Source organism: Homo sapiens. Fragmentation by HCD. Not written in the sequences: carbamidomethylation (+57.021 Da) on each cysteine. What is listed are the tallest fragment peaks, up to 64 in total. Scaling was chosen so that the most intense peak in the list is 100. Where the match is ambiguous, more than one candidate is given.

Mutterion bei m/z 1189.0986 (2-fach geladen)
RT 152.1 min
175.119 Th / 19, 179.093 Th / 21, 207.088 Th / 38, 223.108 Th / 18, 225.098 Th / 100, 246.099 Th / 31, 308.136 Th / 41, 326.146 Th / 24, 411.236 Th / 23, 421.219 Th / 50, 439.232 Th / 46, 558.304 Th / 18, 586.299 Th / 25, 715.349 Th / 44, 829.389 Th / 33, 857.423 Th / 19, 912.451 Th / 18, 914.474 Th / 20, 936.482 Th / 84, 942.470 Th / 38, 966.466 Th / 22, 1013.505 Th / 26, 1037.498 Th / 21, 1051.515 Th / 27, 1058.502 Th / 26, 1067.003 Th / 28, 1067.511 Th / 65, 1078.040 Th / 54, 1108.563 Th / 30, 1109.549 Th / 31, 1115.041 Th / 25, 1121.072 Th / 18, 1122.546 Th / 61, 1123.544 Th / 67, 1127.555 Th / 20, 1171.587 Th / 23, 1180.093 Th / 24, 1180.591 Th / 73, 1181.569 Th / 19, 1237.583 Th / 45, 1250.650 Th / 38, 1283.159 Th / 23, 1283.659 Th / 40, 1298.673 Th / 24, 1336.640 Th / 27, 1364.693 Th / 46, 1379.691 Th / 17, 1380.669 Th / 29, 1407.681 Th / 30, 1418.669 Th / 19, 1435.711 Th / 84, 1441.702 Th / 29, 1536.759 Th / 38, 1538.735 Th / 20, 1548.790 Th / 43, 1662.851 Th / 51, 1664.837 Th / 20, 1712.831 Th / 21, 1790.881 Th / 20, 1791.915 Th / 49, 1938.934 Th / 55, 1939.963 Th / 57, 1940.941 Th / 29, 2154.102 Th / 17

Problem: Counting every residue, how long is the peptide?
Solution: The peptide is 20 residues long.

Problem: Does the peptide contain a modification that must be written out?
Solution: None to report.

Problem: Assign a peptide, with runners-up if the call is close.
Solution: HSTIFENLANKADRDQYELL
Estimated confidence: 99%
Other contenders: none

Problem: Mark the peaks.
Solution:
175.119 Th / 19 [none], 179.093 Th / 21 [none], 207.088 Th / 38 [b2-H2O], 223.108 Th / 18 [none], 225.098 Th / 100 [b2], 246.099 Th / 31 [none], 308.136 Th / 41 [b3-H2O], 326.146 Th / 24 [b3], 411.236 Th / 23 [a4], 421.219 Th / 50 [b4-H2O], 439.232 Th / 46 [b4], 558.304 Th / 18 [a5], 586.299 Th / 25 [b5], 715.349 Th / 44 [b6], 829.389 Th / 33 [b7], 857.423 Th / 19 [none], 912.451 Th / 18 [b16-NH3 2+], 914.474 Th / 20 [a8], 936.482 Th / 84 [y7], 942.470 Th / 38 [b8], 966.466 Th / 22 [none], 1013.505 Th / 26 [b9], 1037.498 Th / 21 [none], 1051.515 Th / 27 [y8], 1058.502 Th / 26 [b18-NH3 2+], 1067.003 Th / 28 [b18 2+], 1067.511 Th / 65 [b18 2+ iso1], 1078.040 Th / 54 [none], 1108.563 Th / 30 [none], 1109.549 Th / 31 [b10-H2O], 1115.041 Th / 25 [b19-NH3 2+], 1121.072 Th / 18 [none], 1122.546 Th / 61 [y9], 1123.544 Th / 67 [b19 2+], 1127.555 Th / 20 [b10], 1171.587 Th / 23 [none], 1180.093 Th / 24 [prec-H2O 2+], 1180.591 Th / 73 [prec-NH3 2+], 1181.569 Th / 19 [none], 1237.583 Th / 45 [none], 1250.650 Th / 38 [y10], 1283.159 Th / 23 [none], 1283.659 Th / 40 [none], 1298.673 Th / 24 [none], 1336.640 Th / 27 [none], 1364.693 Th / 46 [y11], 1379.691 Th / 17 [none], 1380.669 Th / 29 [none], 1407.681 Th / 30 [none], 1418.669 Th / 19 [y12-NH3], 1435.711 Th / 84 [y12], 1441.702 Th / 29 [b13], 1536.759 Th / 38 [none], 1538.735 Th / 20 [none], 1548.790 Th / 43 [y13], 1662.851 Th / 51 [y14], 1664.837 Th / 20 [none], 1712.831 Th / 21 [b15], 1790.881 Th / 20 [none], 1791.915 Th / 49 [y15], 1938.934 Th / 55 [y16], 1939.963 Th / 57 [none], 1940.941 Th / 29 [none], 2154.102 Th / 17 [none]

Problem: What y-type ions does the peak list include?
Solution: y7, y8, y9, y10, y11, y12, y13, y14, y15 and y16.

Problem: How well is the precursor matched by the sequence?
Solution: Calculation gives m/z 1189.0928, hence an error of +4.9 ppm.

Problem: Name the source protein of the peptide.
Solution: Serotransferrin (TF, P02787), residues 226 to 245.

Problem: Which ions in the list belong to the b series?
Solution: b2, b3, b4, b5, b6, b7, b8, b9, b10, b13, b15, b18 and b19.